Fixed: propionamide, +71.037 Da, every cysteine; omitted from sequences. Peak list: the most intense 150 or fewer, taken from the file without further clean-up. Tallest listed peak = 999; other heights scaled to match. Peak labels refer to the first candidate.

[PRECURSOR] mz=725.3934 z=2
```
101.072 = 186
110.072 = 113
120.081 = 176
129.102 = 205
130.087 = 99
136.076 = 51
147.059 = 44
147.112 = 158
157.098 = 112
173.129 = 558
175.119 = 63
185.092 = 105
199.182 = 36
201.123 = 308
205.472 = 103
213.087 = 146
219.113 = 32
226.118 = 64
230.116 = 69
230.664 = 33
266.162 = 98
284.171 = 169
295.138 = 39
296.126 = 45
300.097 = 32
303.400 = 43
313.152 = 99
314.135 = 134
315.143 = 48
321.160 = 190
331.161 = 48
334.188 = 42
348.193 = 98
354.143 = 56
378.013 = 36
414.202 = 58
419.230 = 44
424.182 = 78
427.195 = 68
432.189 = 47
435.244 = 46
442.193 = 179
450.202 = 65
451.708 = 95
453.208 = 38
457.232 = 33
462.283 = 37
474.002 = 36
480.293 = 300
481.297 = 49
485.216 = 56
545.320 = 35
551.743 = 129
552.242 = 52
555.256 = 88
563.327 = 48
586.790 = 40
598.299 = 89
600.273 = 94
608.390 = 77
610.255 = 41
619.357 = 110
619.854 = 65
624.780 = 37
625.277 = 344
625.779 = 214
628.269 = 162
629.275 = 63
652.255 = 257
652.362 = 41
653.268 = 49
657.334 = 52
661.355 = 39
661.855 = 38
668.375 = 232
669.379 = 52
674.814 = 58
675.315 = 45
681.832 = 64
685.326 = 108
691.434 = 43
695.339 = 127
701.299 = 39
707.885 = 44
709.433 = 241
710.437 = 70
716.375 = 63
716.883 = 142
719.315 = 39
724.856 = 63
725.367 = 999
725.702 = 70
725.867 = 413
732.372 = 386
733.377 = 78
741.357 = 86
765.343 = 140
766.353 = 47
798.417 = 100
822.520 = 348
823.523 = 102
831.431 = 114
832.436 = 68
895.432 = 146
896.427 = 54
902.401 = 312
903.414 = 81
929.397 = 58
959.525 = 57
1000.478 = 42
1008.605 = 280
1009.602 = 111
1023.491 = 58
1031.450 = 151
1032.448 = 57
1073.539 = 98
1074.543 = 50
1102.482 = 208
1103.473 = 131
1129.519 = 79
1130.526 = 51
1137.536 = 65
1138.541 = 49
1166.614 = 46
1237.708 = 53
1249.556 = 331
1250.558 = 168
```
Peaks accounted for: y_1 at 147.112, y_2 at 284.171, y_4 at 480.293, y_5 at 608.390, y_6 at 709.433, y_7 at 822.520, y_8 at 1008.605, y_10 at 1237.708, y_10++ at 619.357, b_2 at 213.087, b_3 at 314.135, b_4 at 442.193, b_5 at 628.269, b_6 at 741.357, b_10 at 1166.614, y_1-H2O at 129.102, y_1-NH3 at 130.087, y_2-H2O at 266.162, y_4-H2O at 462.283, b_3-H2O at 296.126, b_4-H2O at 424.182, b_5-H2O at 610.255, a_2 at 185.092, a_4 at 414.202, prec-NH3++ at 716.883, int. PVH at 334.188, immonium Q at 101.072, immonium H at 110.072, y_4 isotope at 481.297, y_10++ isotope at 619.854, b_5 isotope at 629.275, y_6 isotope at 710.437, y_7 isotope at 823.523, y_8 isotope at 1009.602
Putative peptide: PDTQWITKPVHK (prob. 0.99)
Modifications: none
Formula: C67H104N18O18
Matched intensity: 29%
Bonds covered: 9 of 11
Protein: Large ribosomal subunit protein eL15 (RPL15, P61313)
Protein's organism: Homo sapiens
Order taken from the database: P1-D2, P9-V10

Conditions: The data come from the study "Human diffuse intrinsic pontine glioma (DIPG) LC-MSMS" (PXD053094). The biological material was derived from Homo sapiens. Conditions of this sample: material: anti-Flag immunoprecipitate from whole-cell lysate; extract: Flag affinity pull-down, SDS-PAGE gel bands. Proteins were proteolysed with trypsin. Mass spectrometer: Q Exactive HF. Fragmentation method: HCD.